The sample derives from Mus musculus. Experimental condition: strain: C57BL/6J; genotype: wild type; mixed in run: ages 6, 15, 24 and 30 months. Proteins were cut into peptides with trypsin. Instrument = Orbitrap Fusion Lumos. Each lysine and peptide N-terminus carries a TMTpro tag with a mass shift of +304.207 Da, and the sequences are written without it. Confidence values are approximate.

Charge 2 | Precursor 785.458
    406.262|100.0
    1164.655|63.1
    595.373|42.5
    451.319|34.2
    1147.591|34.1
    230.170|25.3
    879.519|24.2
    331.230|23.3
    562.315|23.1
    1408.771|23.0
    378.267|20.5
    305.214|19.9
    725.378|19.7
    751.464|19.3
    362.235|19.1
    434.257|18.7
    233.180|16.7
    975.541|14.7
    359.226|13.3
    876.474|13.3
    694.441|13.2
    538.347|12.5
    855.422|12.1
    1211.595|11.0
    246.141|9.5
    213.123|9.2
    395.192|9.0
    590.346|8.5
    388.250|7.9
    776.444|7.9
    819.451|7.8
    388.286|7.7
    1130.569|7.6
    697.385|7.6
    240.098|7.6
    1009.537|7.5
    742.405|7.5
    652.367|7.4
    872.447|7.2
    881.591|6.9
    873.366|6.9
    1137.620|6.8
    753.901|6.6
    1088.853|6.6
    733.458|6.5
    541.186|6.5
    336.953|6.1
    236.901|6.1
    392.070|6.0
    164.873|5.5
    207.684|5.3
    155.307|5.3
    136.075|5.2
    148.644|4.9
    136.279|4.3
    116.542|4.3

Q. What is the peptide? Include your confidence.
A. TPSTGAGVGSK
Probability: 0.99

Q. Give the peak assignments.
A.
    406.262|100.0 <b1>
    1164.655|63.1 <y10>
    595.373|42.5 <y3>
    451.319|34.2 <y1>
    1147.591|34.1 <?>
    230.170|25.3 <?>
    879.519|24.2 <y7>
    331.230|23.3 <?>
    562.315|23.1 <?>
    1408.771|23.0 <?>
    378.267|20.5 <a1>
    305.214|19.9 <tag ion>
    725.378|19.7 <?>
    751.464|19.3 <y5>
    362.235|19.1 <?>
    434.257|18.7 <?>
    233.180|16.7 <?>
    975.541|14.7 <b8>
    359.226|13.3 <?>
    876.474|13.3 <b7>
    694.441|13.2 <y4>
    538.347|12.5 <y2>
    855.422|12.1 <?>
    1211.595|11.0 <?>
    246.141|9.5 <?>
    213.123|9.2 <?>
    395.192|9.0 <?>
    590.346|8.5 <b3>
    388.250|7.9 <?>
    776.444|7.9 <?>
    819.451|7.8 <b6>
    388.286|7.7 <?>
    1130.569|7.6 <?>
    697.385|7.6 <?>
    240.098|7.6 <?>
    1009.537|7.5 <?>
    742.405|7.5 <?>
    652.367|7.4 <?>
    872.447|7.2 <?>
    881.591|6.9 <?>
    873.366|6.9 <?>
    1137.620|6.8 <?>
    753.901|6.6 <?>
    1088.853|6.6 <?>
    733.458|6.5 <y5-H2O>
    541.186|6.5 <?>
    336.953|6.1 <?>
    236.901|6.1 <?>
    392.070|6.0 <?>
    164.873|5.5 <?>
    207.684|5.3 <?>
    155.307|5.3 <?>
    136.075|5.2 <?>
    148.644|4.9 <?>
    136.279|4.3 <?>
    116.542|4.3 <?>

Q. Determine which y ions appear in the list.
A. y1, y2, y3, y4, y5, y7 and y10.

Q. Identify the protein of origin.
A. Collagen alpha-3(VI) chain (Col6a3, E9PWQ3), residues 1218 to 1228.